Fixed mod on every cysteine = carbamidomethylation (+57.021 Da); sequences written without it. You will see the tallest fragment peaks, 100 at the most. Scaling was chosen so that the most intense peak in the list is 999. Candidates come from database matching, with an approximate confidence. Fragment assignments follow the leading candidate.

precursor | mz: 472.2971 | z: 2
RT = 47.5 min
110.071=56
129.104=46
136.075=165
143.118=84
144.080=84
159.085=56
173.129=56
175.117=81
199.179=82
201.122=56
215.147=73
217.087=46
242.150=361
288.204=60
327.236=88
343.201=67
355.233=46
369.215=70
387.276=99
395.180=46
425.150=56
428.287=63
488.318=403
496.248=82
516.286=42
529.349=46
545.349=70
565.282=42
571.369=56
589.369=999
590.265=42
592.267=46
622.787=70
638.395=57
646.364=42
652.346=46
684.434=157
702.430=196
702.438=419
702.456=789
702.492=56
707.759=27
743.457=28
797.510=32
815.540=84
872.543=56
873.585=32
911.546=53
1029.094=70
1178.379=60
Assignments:
175.117  y1 +R
288.204  y2 +L
387.276  y3 +V
488.318  y4 +T
589.369  y5 +T
702.456  y6 +L
815.540  y7 +I
872.543  y8 +G
242.150  b3 +AGI
355.233  b4 +L
684.434  y6-H2O
797.510  y7-H2O
638.395  b7-H2O
173.129  int TV-CO
201.122  int TV
Interpretation: AGILTTVLR
Reliability: 0.99
Theoretical neutral mass: 942.5862 Da
Explained intensity: 56%
Backbone bonds with an ion: 8 of 8

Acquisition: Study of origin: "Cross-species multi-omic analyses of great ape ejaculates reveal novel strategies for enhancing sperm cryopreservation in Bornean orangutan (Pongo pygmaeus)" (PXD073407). The study's record names Pan troglodytes and Pongo pygmaeus. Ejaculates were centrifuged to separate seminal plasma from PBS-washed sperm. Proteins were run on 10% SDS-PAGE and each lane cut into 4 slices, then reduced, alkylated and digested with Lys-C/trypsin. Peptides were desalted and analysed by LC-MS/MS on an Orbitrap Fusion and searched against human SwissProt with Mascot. Conditions of this sample: material: seminal plasma. Proteolytic enzyme: trypsin. The instrument used was Orbitrap Fusion.